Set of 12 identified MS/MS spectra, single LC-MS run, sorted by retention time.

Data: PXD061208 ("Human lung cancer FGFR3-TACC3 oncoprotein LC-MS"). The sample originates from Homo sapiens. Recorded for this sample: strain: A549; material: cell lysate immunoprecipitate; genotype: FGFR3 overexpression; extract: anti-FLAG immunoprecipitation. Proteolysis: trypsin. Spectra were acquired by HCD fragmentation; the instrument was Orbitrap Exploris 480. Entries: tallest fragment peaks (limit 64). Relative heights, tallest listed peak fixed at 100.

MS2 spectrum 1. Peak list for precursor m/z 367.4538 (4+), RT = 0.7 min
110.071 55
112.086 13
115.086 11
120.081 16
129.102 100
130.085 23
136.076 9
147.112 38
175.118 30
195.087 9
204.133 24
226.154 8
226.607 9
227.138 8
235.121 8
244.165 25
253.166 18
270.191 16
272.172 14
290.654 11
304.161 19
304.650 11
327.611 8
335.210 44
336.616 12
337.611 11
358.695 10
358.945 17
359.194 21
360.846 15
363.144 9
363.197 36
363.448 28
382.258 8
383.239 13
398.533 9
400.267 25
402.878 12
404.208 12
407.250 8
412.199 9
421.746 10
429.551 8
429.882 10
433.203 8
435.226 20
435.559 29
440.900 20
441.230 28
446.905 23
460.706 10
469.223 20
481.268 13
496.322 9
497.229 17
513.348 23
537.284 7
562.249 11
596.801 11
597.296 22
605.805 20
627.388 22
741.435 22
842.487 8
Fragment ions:
ion	m/z
y1 +K	147.112
y2 +P	244.165
y3 +R	400.267
y4 +L	513.348
y5 +N	627.388
y6 +N	741.435
y7 +T	842.487
y7++	421.746
y10++ +C[+71.0371]GH	605.805
y10+++	404.208
y11+++ +K	446.905
b2++ +KK	129.102
b11+++	440.900
y1-NH3	130.085
y2-H2O	226.154
y2-NH3	227.138
y3-H2O	382.258
y3-NH3	383.239
y4-NH3	496.322
y8-H2O++	481.268
y10-H2O++	596.801
y10-NH3++	597.296
b5-H2O++	304.161
b5-NH3++	304.650
b7-NH3++	412.199
b8-NH3++	469.223
precursor-NH3++++	363.197
internal GH	195.087
internal LR	270.191
internal KC[+71.0371]GH	497.229
imm(H)	110.071
imm(R-NH3)	112.086
precursor-NH3++++ 13C	363.448
b11+++ 13C	441.230
Proposed sequence: KKC[+71.0371]GHTNNLRPK
Estimated confidence: 0.90
Next best: n/a
Organism: Homo sapiens

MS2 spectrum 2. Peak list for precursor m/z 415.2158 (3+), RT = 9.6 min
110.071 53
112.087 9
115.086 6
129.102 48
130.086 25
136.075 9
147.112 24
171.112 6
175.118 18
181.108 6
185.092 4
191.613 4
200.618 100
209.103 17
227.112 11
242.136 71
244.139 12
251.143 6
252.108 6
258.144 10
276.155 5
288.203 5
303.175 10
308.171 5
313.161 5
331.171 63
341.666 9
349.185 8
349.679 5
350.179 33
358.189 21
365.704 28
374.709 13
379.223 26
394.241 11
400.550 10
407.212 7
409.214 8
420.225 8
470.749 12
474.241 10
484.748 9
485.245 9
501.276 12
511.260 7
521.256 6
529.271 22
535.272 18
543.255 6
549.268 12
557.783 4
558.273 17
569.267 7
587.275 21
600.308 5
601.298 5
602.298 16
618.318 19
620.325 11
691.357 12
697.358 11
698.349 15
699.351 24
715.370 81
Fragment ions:
ion	m/z
y1 +K	147.112
y2 +E	276.155
y5 +GRE	618.318
y6 +P	715.370
y6++	358.189
b2 +SR	244.139
b3 +S	331.171
b5 +PT	529.271
b8++ +PGR	420.225
b9++ +E	484.748
b10++ +E	549.268
y1-H2O	129.102
y1-NH3	130.086
y2-H2O	258.144
y5-H2O	600.308
y5-NH3	601.298
y6-H2O	697.358
y6-NH3	698.349
y6-H2O++	349.185
y6-NH3++	349.679
b2-NH3	227.112
b3-H2O	313.161
b5-H2O	511.260
a3	303.175
a5	501.276
precursor-H2O+++	409.214
internal PGREE	569.267
imm(R-NH3)	112.087
Proposed sequence: SRSPTPGREEK
Estimated confidence: 0.99
Next best: n/a
Elemental formula: C50H86N18O19
Matched intensity: 43%
Organism: Homo sapiens
Residues the ladder does not order: S1-R2, P4-T5, G7-R8
Apparently also in the isolation window: HAVSEGTK, 2+, precursor 414.71. Ions: b2 209.103, b3 308.171, y5 521.256, y6 620.325, y7 691.357

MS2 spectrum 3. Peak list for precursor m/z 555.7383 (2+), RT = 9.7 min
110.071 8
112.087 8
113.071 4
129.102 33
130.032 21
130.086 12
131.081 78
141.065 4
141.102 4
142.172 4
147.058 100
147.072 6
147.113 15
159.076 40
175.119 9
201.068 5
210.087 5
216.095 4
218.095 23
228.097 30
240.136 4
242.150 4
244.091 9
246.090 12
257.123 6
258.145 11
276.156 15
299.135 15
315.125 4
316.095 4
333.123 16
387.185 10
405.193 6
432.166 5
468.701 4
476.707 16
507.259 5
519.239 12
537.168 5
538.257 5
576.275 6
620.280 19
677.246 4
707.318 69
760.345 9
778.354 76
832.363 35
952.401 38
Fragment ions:
ion	m/z
y1 +K	147.113
y2 +E	276.156
y3 +E	405.193
y4 +N	519.239
y5 +T	620.280
y6 +S	707.318
y7 +A	778.354
y8 +C[+71.0371]	952.401
y8++	476.707
b2 +SA	159.076
b3 +C[+71.0371]	333.123
y1-H2O	129.102
y1-NH3	130.086
y2-H2O	258.145
y3-H2O	387.185
y7-H2O	760.345
b2-H2O	141.065
a2	131.081
internal TN	216.095
internal AC[+71.0371]-CO	218.095
internal NE	244.091
internal AC[+71.0371]	246.090
Proposed sequence: SAC[+71.0371]ASTNEEK
Estimated confidence: 0.90
Next best: n/a
Organism: Homo sapiens

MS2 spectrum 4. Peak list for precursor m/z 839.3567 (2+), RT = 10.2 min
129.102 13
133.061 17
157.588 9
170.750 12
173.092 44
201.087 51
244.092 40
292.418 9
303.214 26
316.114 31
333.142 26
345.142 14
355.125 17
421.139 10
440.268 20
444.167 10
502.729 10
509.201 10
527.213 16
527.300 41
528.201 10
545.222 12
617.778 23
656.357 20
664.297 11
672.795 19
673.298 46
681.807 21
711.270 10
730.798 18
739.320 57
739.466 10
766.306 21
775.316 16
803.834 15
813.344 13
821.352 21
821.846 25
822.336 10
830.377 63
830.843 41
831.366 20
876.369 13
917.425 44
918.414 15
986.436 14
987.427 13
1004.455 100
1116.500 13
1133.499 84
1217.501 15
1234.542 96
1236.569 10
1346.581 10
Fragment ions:
ion	m/z
y2 +RK	303.214
y3 +H	440.268
y4 +S	527.300
y7 +SC[+71.0371]E	917.425
y8 +S	1004.455
y8++	502.729
y9 +E	1133.499
y10 +T	1234.542
y10++	617.778
y11++ +Q	681.807
y12++ +D	739.320
y13++ +E	803.834
b2 +AE	201.087
b3 +D	316.114
b4 +Q	444.167
b5 +T	545.222
b13++	766.306
y1-H2O	129.102
y8-H2O	986.436
y8-NH3	987.427
y11-H2O++	672.795
y11-NH3++	673.298
y12-NH3++	730.798
b5-H2O	527.213
a2	173.092
precursor-NH3++	830.843
internal DQ	244.092
internal DQT	345.142
Proposed sequence: AEDQTESSC[+71.0371]ESHRK
Estimated confidence: 0.90
Next best: n/a
Organism: Homo sapiens

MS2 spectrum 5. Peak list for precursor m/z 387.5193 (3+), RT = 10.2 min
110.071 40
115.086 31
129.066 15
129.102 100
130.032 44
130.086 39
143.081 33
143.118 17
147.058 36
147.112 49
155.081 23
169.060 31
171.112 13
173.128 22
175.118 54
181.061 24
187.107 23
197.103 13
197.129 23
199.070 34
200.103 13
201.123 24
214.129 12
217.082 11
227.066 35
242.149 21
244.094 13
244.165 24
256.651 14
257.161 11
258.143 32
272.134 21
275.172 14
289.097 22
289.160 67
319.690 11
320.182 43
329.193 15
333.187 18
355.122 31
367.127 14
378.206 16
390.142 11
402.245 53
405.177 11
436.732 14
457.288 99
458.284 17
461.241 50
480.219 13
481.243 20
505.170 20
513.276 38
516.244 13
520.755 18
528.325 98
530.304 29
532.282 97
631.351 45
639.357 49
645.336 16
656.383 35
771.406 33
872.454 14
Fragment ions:
ion	m/z
y1 +K	147.112
y2 +P	244.165
y4 +GR	457.288
y5 +A	528.325
y6 +Q	656.383
y7 +D	771.406
y8 +T	872.454
y8++	436.732
b2 +C[+71.0371]N	289.097
b3 +T	390.142
b4 +D	505.170
y1-H2O	129.102
y1-NH3	130.086
y6-NH3	639.357
y6-NH3++	320.182
a1	147.058
Proposed sequence: C[+71.0371]NTDQAGRPK
Estimated confidence: 0.90
Next best: n/a
Organism: Homo sapiens

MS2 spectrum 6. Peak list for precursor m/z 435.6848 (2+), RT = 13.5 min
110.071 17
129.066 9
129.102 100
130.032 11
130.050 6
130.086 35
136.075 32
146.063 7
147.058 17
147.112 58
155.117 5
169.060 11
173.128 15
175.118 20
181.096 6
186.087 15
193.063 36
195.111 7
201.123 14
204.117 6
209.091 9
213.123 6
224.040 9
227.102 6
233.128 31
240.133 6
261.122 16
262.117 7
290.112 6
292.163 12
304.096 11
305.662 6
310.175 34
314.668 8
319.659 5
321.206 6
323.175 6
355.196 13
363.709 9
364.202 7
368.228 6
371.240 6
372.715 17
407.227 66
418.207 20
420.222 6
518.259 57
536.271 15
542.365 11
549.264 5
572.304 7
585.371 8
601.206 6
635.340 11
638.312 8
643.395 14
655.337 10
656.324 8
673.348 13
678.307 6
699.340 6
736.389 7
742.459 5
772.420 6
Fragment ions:
ion	m/z
y1 +C[+71.0371]	193.063
b2 +KY	292.163
b4 +GA	420.222
b5 +E	549.264
b6 +E	678.307
y2-H2O	304.096
imm(Y)	136.075
Proposed sequence: KYGAEEC[+71.0371]
Estimated confidence: 0.90
Next best: n/a
Organism: Homo sapiens
Apparently also in the isolation window: KKEGETVEPYK, 3+, precursor 436.56. Ions: y1 147.112, y2 310.175, y3 407.227, y4 536.271, b5 572.304, y5 635.340, b6 673.348, y6 736.389, b7 772.420

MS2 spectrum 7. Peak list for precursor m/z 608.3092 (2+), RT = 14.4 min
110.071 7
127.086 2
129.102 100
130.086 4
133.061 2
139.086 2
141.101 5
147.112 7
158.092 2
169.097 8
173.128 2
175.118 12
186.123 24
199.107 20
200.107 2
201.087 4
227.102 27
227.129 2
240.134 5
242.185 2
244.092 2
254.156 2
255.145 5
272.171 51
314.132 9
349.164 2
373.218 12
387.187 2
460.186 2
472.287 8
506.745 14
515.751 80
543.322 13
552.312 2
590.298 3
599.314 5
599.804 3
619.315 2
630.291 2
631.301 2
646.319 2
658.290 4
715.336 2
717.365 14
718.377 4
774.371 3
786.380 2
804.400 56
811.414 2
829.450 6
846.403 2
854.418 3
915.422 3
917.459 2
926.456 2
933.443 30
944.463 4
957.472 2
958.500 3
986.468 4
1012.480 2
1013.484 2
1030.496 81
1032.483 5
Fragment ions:
ion	m/z
y1 +R	175.118
y2 +P	272.171
y3 +T	373.218
y4 +V	472.287
y5 +A	543.322
y6 +C[+71.0371]	717.365
y7 +S	804.400
y8 +E	933.443
y9 +P	1030.496
y9++	515.751
b2 +GK	186.123
y1-NH3	158.092
y2-NH3	255.145
y9-H2O	1012.480
y9-H2O++	506.745
b2-NH3	169.097
internal TP	199.107
internal PE	227.102
internal PES	314.132
y9-H2O 13C	1013.484
Proposed sequence: GKPESC[+71.0371]AVTPR
Estimated confidence: 0.90
Next best: n/a
Organism: Homo sapiens

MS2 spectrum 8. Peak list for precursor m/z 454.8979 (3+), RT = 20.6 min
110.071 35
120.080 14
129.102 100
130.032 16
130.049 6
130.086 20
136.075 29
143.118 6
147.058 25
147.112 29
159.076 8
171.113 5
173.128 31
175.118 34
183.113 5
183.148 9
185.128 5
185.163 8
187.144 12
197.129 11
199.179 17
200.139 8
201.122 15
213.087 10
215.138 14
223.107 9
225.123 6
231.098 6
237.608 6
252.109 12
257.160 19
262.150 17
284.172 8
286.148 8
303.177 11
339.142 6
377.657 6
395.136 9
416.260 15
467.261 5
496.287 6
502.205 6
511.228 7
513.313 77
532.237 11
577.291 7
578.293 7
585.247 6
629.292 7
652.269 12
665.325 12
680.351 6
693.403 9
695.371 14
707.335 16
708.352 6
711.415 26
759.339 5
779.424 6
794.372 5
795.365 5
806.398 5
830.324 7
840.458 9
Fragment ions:
ion	m/z
y1 +R	175.118
y2 +Q	303.177
y3 +I	416.260
y4 +P	513.313
y4++	257.160
y6 +PT	711.415
y7 +E	840.458
b3 +C[+71.0371]GY	395.136
b5 +KE	652.269
y2-NH3	286.148
y4-NH3	496.287
y6-H2O	693.403
a1	147.058
imm(Y)	136.075
Proposed sequence: C[+71.0371]GYKEPTPIQR
Estimated confidence: 0.90
Next best: n/a
Organism: Homo sapiens

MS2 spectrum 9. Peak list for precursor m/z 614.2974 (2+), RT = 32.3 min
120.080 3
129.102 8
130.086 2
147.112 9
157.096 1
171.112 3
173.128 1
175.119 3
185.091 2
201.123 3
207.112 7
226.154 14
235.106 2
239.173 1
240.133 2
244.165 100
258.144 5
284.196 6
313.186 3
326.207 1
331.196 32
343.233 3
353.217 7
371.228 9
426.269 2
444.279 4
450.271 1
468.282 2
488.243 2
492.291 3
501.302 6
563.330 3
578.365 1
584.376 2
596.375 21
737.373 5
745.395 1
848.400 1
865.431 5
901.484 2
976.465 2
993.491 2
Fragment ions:
ion	m/z
y1 +R	175.119
y4 +GFI	492.291
y5 +A	563.330
y6 +C[+71.0371]	737.373
y7 +Q	865.431
y8 +Q	993.491
b2 +SF	235.106
y7-NH3	848.400
y8-NH3	976.465
a2	207.112
imm(F)	120.080
Proposed sequence: SFQQC[+71.0371]AGFIR
Estimated confidence: 0.90
Next best: n/a
Organism: Homo sapiens

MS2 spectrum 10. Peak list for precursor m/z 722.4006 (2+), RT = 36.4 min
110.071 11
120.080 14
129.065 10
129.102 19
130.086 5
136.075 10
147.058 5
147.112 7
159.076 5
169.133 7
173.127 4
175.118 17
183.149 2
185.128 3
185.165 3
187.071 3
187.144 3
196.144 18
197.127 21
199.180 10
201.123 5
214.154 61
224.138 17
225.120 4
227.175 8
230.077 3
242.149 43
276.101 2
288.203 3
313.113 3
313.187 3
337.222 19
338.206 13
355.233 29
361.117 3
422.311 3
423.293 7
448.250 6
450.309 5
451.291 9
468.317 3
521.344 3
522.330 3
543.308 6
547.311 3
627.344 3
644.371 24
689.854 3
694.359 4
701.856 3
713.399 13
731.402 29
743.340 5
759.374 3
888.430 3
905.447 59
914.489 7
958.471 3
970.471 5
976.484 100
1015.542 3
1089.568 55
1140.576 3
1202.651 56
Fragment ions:
ion	m/z
y1 +R	175.118
y4 +SSV	448.250
y6 +PV	644.371
y7 +S	731.402
y8 +C[+71.0371]	905.447
y9 +A	976.484
y10 +I	1089.568
y11 +L	1202.651
b2 +QI	242.149
b3 +L	355.233
b4 +I	468.317
b6 +AC[+71.0371]	713.399
y6-NH3	627.344
y9-H2O	958.471
b2-H2O	224.138
b2-NH3	225.120
b3-H2O	337.222
b3-NH3	338.206
b4-H2O	450.309
b4-NH3	451.291
b5-H2O	521.344
b5-NH3	522.330
a2	214.154
internal PV-CO	169.133
internal IA	185.128
internal PV	197.127
internal IL-CO	199.180
internal IL	227.175
Proposed sequence: QILIAC[+71.0371]SPVSSVR
Estimated confidence: 0.90
Next best: n/a
Organism: Homo sapiens

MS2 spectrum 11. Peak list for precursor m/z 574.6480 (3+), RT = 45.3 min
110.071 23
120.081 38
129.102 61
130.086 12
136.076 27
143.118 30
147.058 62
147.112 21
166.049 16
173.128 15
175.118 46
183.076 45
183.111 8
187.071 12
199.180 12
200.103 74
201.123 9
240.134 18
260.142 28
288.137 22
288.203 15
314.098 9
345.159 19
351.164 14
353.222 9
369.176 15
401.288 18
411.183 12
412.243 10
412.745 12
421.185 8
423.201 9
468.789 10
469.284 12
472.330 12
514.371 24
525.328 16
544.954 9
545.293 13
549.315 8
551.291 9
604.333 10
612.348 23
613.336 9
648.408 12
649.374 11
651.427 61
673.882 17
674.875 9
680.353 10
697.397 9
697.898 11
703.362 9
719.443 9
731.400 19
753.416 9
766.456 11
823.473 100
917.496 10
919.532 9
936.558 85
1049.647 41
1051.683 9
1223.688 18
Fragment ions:
ion	m/z
y1 +R	175.118
y2 +L	288.203
y3 +L	401.288
y4 +L	514.371
y5 +H	651.427
y6 +D	766.456
y7 +G	823.473
y7++	412.243
y8 +I	936.558
y8++	468.789
y9 +L	1049.647
y9++	525.328
y10 +C[+71.0371]	1223.688
y10++	612.348
y12++ +GL	697.397
b2 +AQ	200.103
y8-NH3	919.532
y13-NH3++	753.416
b2-NH3	183.076
internal EG	187.071
internal LC[+71.0371]-CO	260.142
internal LC[+71.0371]	288.137
internal GLC[+71.0371]	345.159
internal IGDH	423.201
imm(H)	110.071
y12++ 13C	697.898
Proposed sequence: AQEGLC[+71.0371]LIGDHLLLR
Estimated confidence: 0.90
Next best: n/a
Organism: Homo sapiens

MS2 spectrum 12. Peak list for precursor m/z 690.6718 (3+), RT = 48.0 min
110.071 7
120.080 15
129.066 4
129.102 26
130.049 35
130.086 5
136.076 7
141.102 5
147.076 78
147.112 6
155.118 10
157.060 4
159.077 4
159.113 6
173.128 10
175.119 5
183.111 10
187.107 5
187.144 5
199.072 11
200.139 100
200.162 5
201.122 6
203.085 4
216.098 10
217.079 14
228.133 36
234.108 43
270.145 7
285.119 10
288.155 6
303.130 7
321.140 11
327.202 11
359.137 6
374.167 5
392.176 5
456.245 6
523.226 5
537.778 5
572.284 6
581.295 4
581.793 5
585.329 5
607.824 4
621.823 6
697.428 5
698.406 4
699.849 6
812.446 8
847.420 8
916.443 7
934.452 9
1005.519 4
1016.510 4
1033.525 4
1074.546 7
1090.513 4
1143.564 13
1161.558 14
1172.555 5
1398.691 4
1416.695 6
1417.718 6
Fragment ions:
ion	m/z
y1 +Q	147.076
y2 +S	234.108
y3 +S	321.140
y4 +A	392.176
y5 +M	523.226
b2 +NI	228.133
b3 +V	327.202
b4 +E	456.245
b6 +KI	697.428
b7 +D	812.446
b9 +FD	1074.546
b9++	537.778
b10 +S	1161.558
b10++	581.295
y1-H2O	129.066
y1-NH3	130.049
y2-H2O	216.098
y2-NH3	217.079
y3-H2O	303.130
y4-H2O	374.167
b10-H2O	1143.564
b10-H2O++	572.284
b11-H2O++	621.823
b13-H2O	1416.695
a2	200.139
internal AS	159.077
internal SV-CO	159.113
internal SI-CO	173.128
internal SI-H2O	183.111
internal SV	187.107
internal SI	201.122
internal MA	203.085
internal SSI-H2O	270.145
internal SSI	288.155
imm(F)	120.080
b10++ 13C	581.793
Proposed sequence: NIVEKIDFDSVSSIMASSQ
Estimated confidence: 0.99
Next best: n/a
Elemental formula: C88H144N22O33S
Matched intensity: 74%
Organism: Homo sapiens
Residues the ladder does not order: N1-I2, K5-I6, F8-D9, V11-I14